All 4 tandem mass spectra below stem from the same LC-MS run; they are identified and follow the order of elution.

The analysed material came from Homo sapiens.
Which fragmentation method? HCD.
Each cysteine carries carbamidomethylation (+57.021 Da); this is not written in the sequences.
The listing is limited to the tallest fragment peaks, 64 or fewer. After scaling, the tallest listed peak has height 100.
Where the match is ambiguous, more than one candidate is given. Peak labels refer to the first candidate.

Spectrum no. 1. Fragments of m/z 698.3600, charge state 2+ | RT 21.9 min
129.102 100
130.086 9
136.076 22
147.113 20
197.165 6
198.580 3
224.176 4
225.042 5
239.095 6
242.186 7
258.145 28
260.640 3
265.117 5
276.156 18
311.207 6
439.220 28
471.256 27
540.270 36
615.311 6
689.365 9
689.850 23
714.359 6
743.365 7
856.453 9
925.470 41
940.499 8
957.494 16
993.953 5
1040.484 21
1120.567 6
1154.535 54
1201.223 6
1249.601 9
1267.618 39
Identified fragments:
* 129.102 = y1-H2O
* 130.086 = y1-NH3
* 136.076 = imm Y
* 147.113 = y1
* 224.176 = b2-H2O
* 242.186 = b2
* 258.145 = y2-H2O
* 265.117 = internal-TY
* 276.156 = y2
* 439.220 = y3
* 471.256 = b4
* 540.270 = y4
* 615.311 = b6
* 689.850 = precursor-NH3^2
* 743.365 = b7
* 856.453 = b8
* 925.470 = y8
* 957.494 = b9
* 1040.484 = y9
* 1120.567 = b10
* 1154.535 = y10
* 1249.601 = b11
* 1267.618 = y11
Rank 1: KLNDGSQITYEK (0.99)
Modifications: none
Elemental formula: C60H98N16O22
Protein's organism: Homo sapiens
Residues the ladder does not order: G5-S6

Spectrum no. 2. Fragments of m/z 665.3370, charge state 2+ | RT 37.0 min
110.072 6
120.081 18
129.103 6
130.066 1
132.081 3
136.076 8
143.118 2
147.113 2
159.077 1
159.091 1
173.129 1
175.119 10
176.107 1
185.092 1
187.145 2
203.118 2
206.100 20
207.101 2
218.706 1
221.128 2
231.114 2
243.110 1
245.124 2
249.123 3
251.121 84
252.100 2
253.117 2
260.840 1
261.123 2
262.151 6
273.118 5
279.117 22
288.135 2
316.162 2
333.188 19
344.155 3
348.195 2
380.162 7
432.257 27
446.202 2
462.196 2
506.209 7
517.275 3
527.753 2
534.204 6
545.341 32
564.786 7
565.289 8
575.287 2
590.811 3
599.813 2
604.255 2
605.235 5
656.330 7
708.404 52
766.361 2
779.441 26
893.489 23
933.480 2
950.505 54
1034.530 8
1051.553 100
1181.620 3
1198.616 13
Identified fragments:
* 120.081 = imm F
* 136.076 = imm Y
* 159.077 = internal-TG
* 175.119 = y1
* 221.128 = internal-FT-CO
* 231.114 = internal-FT-H2O
* 243.110 = internal-GNA
* 245.124 = y2-NH3
* 249.123 = internal-FT
* 251.121 = a2
* 262.151 = y2
* 273.118 = internal-TGN
* 279.117 = b2
* 316.162 = y3-NH3
* 333.188 = y3
* 344.155 = internal-TGNA
* 380.162 = b3
* 432.257 = y4
* 517.275 = y10-H2O^2
* 534.204 = b5-NH3
* 545.341 = y5
* 590.811 = y11-H2O^2
* 599.813 = y11^2
* 604.255 = b6-H2O
* 605.235 = b6-NH3
* 656.330 = precursor-H2O^2
* 708.404 = y6
* 779.441 = y7
* 893.489 = y8
* 933.480 = y9-NH3
* 950.505 = y9
* 1034.530 = y10-NH3
* 1051.553 = y10
* 1198.616 = y11
Rank 1: MFTGNAYIVASR (0.99)
Modifications: none
Elemental formula: C59H92N16O17S
Protein's organism: Homo sapiens
Residues the ladder does not order: none

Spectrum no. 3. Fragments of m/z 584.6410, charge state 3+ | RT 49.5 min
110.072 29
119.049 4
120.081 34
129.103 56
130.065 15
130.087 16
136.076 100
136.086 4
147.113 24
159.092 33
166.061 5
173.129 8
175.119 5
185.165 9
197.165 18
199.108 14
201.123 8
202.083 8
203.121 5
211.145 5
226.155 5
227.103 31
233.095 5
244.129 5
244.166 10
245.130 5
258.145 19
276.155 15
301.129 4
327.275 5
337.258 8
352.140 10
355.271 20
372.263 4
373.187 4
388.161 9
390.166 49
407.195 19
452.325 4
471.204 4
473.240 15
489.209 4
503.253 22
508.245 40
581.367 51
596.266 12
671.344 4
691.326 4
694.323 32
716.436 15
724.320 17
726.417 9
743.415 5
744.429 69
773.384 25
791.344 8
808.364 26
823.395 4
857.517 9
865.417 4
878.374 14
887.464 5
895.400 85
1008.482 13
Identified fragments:
* 129.103 = y1-H2O
* 130.087 = y1-NH3
* 136.076 = imm Y
* 147.113 = y1
* 159.092 = imm W
* 173.129 = internal-LS-CO
* 199.108 = internal-PE-CO
* 201.123 = internal-LS
* 202.083 = internal-SN
* 211.145 = internal-LP
* 227.103 = internal-PE
* 233.095 = internal-TM
* 258.145 = y2-H2O
* 276.155 = y2
* 301.129 = internal-NW
* 327.275 = a3
* 337.258 = b3-H2O
* 355.271 = b3
* 388.161 = internal-SNW
* 390.166 = y3-NH3
* 407.195 = y3
* 452.325 = b4
* 489.209 = internal-SNWT
* 503.253 = internal-LPEY
* 508.245 = y4
* 581.367 = b5
* 694.323 = y5
* 716.436 = a6
* 726.417 = b6-H2O
* 744.429 = b6
* 791.344 = y6-NH3
* 808.364 = y6
* 857.517 = b7
* 878.374 = y7-NH3
* 895.400 = y7
* 1008.482 = y8
Rank 1: KILPEYLSNWTMEK (0.99)
Modifications: none
Elemental formula: C81H126N18O23S
Protein's organism: Homo sapiens
Residues the ladder does not order: K1-L3

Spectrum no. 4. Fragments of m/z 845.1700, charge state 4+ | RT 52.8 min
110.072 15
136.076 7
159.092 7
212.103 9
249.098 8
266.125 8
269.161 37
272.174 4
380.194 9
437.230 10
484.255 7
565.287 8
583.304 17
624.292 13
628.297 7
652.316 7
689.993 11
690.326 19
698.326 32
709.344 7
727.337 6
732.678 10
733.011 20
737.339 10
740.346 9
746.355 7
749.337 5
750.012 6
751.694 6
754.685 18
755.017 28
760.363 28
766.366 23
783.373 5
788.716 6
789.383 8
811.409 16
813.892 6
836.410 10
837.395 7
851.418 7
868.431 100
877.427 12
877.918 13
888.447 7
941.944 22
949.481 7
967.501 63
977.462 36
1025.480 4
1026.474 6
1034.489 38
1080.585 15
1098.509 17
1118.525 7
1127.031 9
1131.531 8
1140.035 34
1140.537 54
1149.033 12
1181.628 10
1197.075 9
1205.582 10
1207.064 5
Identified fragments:
* 110.072 = imm H
* 159.092 = imm W
* 266.125 = internal-HQ
* 269.161 = y2
* 272.174 = a2
* 380.194 = y3-NH3
* 437.230 = b3
* 484.255 = y8^2
* 565.287 = b4
* 583.304 = y4
* 624.292 = b10^2
* 628.297 = b16^3
* 689.993 = b18^3
* 690.326 = b18^3 isotope
* 698.326 = y5
* 709.344 = b12^2
* 732.678 = b19^3
* 733.011 = b19^3 isotope
* 766.366 = b20^3
* 789.383 = b6
* 811.409 = y6
* 868.431 = y7
* 877.427 = b15^2
* 888.447 = b7
* 941.944 = b16^2
* 949.481 = y8-H2O
* 967.501 = y8
* 977.462 = b17^2
* 1025.480 = b18-H2O^2
* 1034.489 = b18^2
* 1080.585 = y9
* 1098.509 = b19^2
* 1118.525 = b9
* 1140.035 = b20-H2O^2
* 1140.537 = b20-NH3^2
* 1149.033 = b20^2
* 1181.628 = y10
* 1197.075 = b21-NH3^2
* 1205.582 = b21^2
Rank 1: LWHQHSVTEEIGHAQEANQTLVGIDWQHL at M+1 (0.90)
Modifications: none
Elemental formula: C150H222N44O46
Protein's organism: Homo sapiens
Residues the ladder does not order: L1-H3, H5-S6, T8-E9, I11-G12, H13-Q15, W26-Q27, H28-L29